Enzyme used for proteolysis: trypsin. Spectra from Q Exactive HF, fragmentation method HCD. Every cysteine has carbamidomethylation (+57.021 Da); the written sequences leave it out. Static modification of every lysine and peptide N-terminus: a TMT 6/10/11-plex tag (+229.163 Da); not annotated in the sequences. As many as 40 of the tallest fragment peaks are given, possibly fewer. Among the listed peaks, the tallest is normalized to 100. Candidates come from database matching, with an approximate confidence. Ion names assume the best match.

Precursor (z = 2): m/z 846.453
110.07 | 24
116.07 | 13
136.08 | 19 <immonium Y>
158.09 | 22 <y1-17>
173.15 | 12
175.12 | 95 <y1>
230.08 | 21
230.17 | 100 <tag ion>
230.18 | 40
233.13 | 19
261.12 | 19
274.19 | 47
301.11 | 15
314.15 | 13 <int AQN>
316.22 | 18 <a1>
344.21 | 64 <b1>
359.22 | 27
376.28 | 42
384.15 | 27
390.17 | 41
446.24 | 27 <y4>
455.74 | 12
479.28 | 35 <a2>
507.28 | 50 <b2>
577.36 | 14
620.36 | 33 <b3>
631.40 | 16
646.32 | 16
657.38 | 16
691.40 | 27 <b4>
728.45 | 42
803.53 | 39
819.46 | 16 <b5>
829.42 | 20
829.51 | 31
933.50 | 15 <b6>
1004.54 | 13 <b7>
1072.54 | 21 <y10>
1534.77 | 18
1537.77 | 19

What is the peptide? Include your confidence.
NYIAQNAIEAAER 0.99

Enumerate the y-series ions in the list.
y1, y4 and y10.